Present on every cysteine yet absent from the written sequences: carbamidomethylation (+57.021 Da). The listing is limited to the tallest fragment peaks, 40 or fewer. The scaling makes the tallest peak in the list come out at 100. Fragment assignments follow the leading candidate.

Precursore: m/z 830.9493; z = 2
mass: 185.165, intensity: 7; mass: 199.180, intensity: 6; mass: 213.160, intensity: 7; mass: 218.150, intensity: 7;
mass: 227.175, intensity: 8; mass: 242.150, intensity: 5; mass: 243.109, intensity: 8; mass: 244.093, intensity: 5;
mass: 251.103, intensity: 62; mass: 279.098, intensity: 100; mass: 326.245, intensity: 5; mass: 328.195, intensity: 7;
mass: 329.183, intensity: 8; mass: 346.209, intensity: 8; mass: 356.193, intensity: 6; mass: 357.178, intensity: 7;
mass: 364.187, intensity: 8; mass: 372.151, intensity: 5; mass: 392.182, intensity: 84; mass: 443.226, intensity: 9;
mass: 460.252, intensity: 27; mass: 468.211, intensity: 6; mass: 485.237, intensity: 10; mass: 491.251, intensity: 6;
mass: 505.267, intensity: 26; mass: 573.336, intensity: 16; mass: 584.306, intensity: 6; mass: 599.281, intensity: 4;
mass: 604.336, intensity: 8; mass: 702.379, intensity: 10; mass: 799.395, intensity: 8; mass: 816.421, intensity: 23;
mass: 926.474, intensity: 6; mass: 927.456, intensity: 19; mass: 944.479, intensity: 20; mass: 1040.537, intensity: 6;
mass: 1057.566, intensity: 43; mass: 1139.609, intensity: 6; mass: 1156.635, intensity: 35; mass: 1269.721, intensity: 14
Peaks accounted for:
  218.150 y2
  346.209 y3
  460.252 y4
  573.336 y5
  702.379 y6
  816.421 y7
  944.479 y8
  1057.566 y9
  1156.635 y10
  1269.721 y11
  279.098 b2
  392.182 b3
  505.267 b4
  604.336 b5
  329.183 y3-NH3
  443.226 y4-NH3
  799.395 y7-NH3
  926.474 y8-H2O
  927.456 y8-NH3
  1040.537 y9-NH3
  1139.609 y10-NH3
  251.103 a2
  364.187 a3
  185.165 internal IV-CO
  199.180 internal II-CO
  213.160 internal IV
  227.175 internal II
  242.150 internal LQ
  243.109 internal QN
  244.093 internal NE
  326.245 internal IIV
  356.193 internal LQN
  357.178 internal NEL
  372.151 internal QNE
  485.237 internal LQNE
Peptide matches:
#1 DYIIVLQNELNQAK - 0.99
Formula: C74H121N19O24
Theoretical neutral mass: 1659.8832 Da
From protein: Dynein regulatory complex subunit 4 (g.20237, A0A1B6FRT5)
Observed mass: 1659.884 Da
Residues the ladder does not order: D1-Y2, A13-K14

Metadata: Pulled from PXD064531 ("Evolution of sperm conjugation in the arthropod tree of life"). Conditions of this sample: organism: Cuerna striata; material: spermatostyles (pooled from several males); extract: SDS-PAGE gel slice, in-gel tryptic digest; fraction: gel slice 3. Digestion protease: trypsin. Mass spectrometer used: Orbitrap Fusion Lumos.